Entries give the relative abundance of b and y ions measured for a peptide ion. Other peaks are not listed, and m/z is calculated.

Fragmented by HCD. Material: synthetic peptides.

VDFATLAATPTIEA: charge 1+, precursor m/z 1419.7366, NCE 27
- 332.182 [9] "y3"
- 433.208 [7] "b4"
- 530.282 [100] "y5"
- 534.256 [10] "b5"
- 631.330 [38] "y6"
- 647.340 [22] "b6"
- 718.377 [31] "b7"
- 789.414 [35] "b8"
- 890.462 [30] "b9"

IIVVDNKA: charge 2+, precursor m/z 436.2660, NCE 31
- 218.150 [28] "y2"
- 227.175 [85] "b2"
- 332.193 [49] "y3"
- 447.220 [45] "y4"
- 546.288 [45] "y5"
- 645.357 [100] "y6"
- 758.441 [20] "y7"

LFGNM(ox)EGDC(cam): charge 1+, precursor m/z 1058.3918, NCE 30
- 179.048 [92] "y1"
- 261.160 [43] "b2"
- 294.075 [66] "y2"
- 318.181 [22] "b3"
- 351.097 [50] "y3"
- 432.224 [62] "b4"
- 480.139 [86] "y4"
- 579.260 [69] "b5"
- 627.175 [100] "y5"
- 708.302 [28] "b6"
- 741.218 [29] "y6"
- 798.239 [28] "y7"
- 880.351 [42] "b8"
- 945.308 [50] "y8"

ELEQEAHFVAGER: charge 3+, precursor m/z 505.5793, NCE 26
- 175.119 [6] "y1"
- 216.614 [4] "y4²⁺"
- 243.134 [13] "b2"
- 304.162 [2] "y2"
- 339.682 [1] "y6²⁺"
- 361.183 [20] "y3"
- 372.177 [2] "b3"
- 408.212 [29] "y7²⁺"
- 419.190 [23] "b7²⁺"
- 432.220 [63] "y4"
- 443.730 [48] "y8²⁺"
- 508.251 [74] "y9²⁺"
- 531.289 [19] "y5"
- 542.259 [2] "b9²⁺"
- 572.281 [60] "y10²⁺"
- 577.777 [1] "b10²⁺"
- 629.278 [1] "b5"
- 636.802 [100] "y11²⁺"
- 678.357 [24] "y6"
- 693.344 [8] "y12²⁺"
- 815.416 [6] "y7"
- 886.453 [4] "y8"
- 1015.496 [3] "y9"

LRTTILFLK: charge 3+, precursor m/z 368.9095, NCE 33
- 147.113 [68] "y1"
- 204.136 [1] "y3²⁺"
- 236.648 [1] "b4²⁺"
- 260.197 [66] "y2"
- 270.192 [18] "b2"
- 317.220 [2] "y5²⁺"
- 371.240 [11] "b3"
- 407.265 [54] "y3"
- 472.288 [100] "b4"
- 520.349 [41] "y4"
- 585.372 [42] "b5"
- 633.433 [2] "y5"
- 698.456 [4] "b6"

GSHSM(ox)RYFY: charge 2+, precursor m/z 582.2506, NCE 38
- 145.061 [18] "b2"
- 182.081 [82] "y1"
- 282.120 [100] "b3"
- 329.150 [47] "y2"
- 336.648 [53] "b6²⁺"
- 369.152 [35] "b4"
- 418.179 [29] "b7²⁺"
- 491.714 [12] "b8²⁺"
- 492.213 [18] "y3"
- 510.224 [53] "y7²⁺"
- 648.314 [47] "y4"
- 672.288 [12] "b6"
- 795.349 [24] "y5"
- 882.381 [88] "y6"

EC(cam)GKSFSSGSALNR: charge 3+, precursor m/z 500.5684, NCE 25
- 175.119 [8] "y1"
- 201.627 [4] "y3²⁺"
- 237.145 [10] "y4²⁺"
- 280.661 [17] "y5²⁺"
- 289.162 [37] "y2"
- 290.081 [11] "b2"
- 309.172 [10] "y6²⁺"
- 352.688 [13] "y7²⁺"
- 396.204 [5] "y8²⁺"
- 402.246 [97] "y3"
- 442.184 [1] "b8²⁺"
- 469.738 [2] "y9²⁺"
- 470.695 [2] "b9²⁺"
- 473.283 [93] "y4"
- 514.211 [5] "b10²⁺"
- 549.730 [2] "b11²⁺"
- 560.315 [69] "y5"
- 562.229 [2] "b5"
- 577.302 [19] "y11²⁺"
- 605.812 [76] "y12²⁺"
- 617.337 [100] "y6"
- 663.293 [4] "b13²⁺"
- 685.828 [21] "y13²⁺"
- 704.369 [55] "y7"
- 709.297 [2] "b6"
- 791.401 [18] "y8"
- 796.329 [5] "b7"
- 883.361 [2] "b8"
- 938.469 [2] "y9"
- 940.383 [1] "b9"
- 1025.501 [6] "y10"